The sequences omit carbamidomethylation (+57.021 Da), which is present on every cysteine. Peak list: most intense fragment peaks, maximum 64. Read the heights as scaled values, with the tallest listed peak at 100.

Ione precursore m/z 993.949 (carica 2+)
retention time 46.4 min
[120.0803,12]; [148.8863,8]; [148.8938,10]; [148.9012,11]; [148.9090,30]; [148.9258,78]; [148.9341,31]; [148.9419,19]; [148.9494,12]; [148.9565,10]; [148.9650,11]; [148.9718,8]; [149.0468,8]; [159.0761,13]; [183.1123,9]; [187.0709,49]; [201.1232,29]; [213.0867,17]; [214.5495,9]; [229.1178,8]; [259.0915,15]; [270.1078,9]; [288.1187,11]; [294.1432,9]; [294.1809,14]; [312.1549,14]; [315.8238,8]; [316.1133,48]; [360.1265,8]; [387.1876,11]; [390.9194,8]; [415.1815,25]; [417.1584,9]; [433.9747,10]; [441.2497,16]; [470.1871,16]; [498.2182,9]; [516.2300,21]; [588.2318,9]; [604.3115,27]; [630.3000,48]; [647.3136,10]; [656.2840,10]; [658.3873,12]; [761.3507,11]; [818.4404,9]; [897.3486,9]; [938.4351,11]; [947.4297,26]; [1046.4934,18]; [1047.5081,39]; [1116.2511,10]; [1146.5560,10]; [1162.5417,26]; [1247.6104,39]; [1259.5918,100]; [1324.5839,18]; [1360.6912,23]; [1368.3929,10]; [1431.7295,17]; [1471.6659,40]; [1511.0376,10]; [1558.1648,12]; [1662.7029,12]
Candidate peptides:
1. GEEVTPDPN(+0.98)GAESVYFFK (99%)
Elemental formula: C90H127N19O32
Backbone bonds with an ion: 10 of 17
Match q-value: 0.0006
Order taken from the database: G1-E2, P6-D7, G10-V14, F17-K18
Fragment assignments: [(1259.5918, "y11+"), (187.0709, "b2+"), (630.3000, "y11++"), (316.1133, "b3+"), (1471.6659, "y13+"), (1047.5081, "y9+"), (201.1232, "internal-VT"), (604.3115, "y4+"), (1162.5417, "y10+"), (415.1815, "b4+"), (516.2300, "b5+"), (213.0867, "internal-PD"), (441.2497, "y3+"), (470.1871, "internal-PN(+0.98)GAE"), (259.0915, "internal-EE"), (294.1809, "y2+"), (159.0761, "a2+"), (120.0803, "Imm-F"), (288.1187, "a3+"), (387.1876, "a4+"), (183.1123, "internal-VT-H2O"), (498.2182, "b5-H2O+"), (270.1078, "internal-PN(+0.98)G"), (229.1178, "internal-EV")]

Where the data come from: The specimen is from Prevotella intermedia ATCC 25611 = DSM 20706. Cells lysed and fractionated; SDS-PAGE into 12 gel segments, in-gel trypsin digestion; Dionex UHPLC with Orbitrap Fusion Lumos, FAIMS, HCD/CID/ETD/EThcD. Sample conditions: strain: ATCC 25611. Digestion: trypsin. Spectrometer: Orbitrap Fusion Lumos.